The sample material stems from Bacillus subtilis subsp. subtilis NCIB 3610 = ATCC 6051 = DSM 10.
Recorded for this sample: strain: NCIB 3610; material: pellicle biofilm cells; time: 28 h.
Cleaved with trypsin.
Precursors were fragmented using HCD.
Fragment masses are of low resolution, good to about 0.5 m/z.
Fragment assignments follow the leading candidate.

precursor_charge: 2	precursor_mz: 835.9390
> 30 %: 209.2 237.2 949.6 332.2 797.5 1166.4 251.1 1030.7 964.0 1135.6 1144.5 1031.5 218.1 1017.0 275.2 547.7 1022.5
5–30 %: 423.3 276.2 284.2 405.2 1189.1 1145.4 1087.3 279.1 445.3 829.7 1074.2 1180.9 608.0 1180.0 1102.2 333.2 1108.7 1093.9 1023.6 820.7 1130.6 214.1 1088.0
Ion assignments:
209.2: a2
237.2: b2
1135.6: y10
1022.5: y9
423.3: b3
405.2: b3-H2O
1023.6: y9 isotope
Leading candidate: HVWLLNNFTSGNIR (0.90)
Mods: none
Molecular formula: C76H115N23O20
Calculated mass: 1669.8689 Da
Precursor mass error: -3.2 ppm
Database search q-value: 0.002
Precursor neutral mass: 1669.863 Da
Residues whose order the peaks leave open: H1-V2, N6-R14